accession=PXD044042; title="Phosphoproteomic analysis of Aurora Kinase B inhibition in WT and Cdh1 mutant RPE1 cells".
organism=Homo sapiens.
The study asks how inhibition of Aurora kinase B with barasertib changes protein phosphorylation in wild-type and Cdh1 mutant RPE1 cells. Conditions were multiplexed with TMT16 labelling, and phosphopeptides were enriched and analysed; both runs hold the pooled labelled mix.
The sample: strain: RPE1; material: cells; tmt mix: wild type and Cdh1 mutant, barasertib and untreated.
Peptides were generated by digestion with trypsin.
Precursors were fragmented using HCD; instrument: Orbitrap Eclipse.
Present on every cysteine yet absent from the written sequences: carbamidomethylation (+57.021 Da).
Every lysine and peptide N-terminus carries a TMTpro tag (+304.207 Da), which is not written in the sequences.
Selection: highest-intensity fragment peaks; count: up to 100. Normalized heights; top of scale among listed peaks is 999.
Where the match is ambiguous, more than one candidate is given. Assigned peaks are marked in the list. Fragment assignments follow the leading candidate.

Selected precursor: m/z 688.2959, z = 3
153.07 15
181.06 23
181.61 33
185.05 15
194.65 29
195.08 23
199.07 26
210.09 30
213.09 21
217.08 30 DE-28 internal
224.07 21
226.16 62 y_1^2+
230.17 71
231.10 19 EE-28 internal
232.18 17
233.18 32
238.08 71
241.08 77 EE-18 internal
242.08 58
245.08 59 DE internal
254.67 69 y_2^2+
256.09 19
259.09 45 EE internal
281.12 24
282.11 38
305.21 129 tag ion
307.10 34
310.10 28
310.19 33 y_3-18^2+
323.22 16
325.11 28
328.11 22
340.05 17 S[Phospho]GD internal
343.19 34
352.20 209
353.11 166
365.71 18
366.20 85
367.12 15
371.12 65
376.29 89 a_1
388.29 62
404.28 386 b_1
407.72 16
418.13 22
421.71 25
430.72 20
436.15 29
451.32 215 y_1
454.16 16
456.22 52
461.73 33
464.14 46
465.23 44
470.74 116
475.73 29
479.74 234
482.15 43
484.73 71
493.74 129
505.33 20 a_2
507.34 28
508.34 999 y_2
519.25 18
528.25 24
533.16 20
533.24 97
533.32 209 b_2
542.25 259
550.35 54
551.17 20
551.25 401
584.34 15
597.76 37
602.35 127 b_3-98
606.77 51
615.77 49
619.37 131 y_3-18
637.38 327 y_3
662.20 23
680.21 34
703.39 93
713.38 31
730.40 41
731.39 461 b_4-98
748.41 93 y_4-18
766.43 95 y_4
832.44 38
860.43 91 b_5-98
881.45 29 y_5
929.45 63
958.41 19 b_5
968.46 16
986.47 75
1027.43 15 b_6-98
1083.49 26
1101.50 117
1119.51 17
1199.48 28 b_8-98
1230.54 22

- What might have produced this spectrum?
  VES[Phospho]EES[Phospho]GDEEGK
ID confidence: confident, 99%

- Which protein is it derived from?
  Protein phosphatase 1 regulatory subunit 7 (PPP1R7, Q15435), residues 22 to 33.

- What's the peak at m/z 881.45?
  The peak at m/z 881.45 is y_5: the last 5 residues (DEEGK), charge 1+.

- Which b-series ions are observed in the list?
  b1, b2 and b5.